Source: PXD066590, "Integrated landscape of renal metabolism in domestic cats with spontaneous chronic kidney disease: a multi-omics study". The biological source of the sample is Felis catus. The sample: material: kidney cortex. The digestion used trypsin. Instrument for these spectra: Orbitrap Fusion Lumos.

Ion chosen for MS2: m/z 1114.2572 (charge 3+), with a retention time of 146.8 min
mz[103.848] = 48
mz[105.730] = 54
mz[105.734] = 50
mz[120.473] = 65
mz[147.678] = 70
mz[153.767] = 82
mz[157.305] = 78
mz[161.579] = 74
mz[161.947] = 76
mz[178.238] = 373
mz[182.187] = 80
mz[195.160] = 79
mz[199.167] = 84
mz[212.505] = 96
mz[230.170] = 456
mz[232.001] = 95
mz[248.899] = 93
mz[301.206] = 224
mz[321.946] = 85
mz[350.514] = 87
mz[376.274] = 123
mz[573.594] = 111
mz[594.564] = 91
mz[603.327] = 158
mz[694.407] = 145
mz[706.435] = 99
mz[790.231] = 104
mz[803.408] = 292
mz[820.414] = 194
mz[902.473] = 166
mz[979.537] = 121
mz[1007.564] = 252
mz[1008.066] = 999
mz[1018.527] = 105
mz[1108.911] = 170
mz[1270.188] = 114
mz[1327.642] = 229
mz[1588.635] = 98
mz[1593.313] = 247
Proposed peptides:
* [TMT6plex]-ASNTAEVYFDGVRVPAENVLGEVGGGFK[TMT6plex]	90%
Molecular formula: C144[13C]8H236N36[15N]2O46
Monoisotopic mass: 3339.7505 Da
Precursor error: -0.2 ppm
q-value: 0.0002
Protein match: Very long-chain specific acyl-CoA dehydrogenase, mitochondrial (ACADVL, A0ABI7XNW4)
Protein positions: 304-331
Measured neutral mass: 3339.750 Da
Order not fixed by the main ion series: S2-T4, A5-E6, Y8-D10, G11-R13, V14-L20, G21-V23, G24-F27
Fragment ions: whole tag 230.17 | b1 301.21 | y1 376.27 | b4 603.33 | y5 694.41 | b6 803.41 | b13 2+ 820.41 | b7 902.47 | y8 979.54 | y18 2+ 1007.56 | b10 1327.64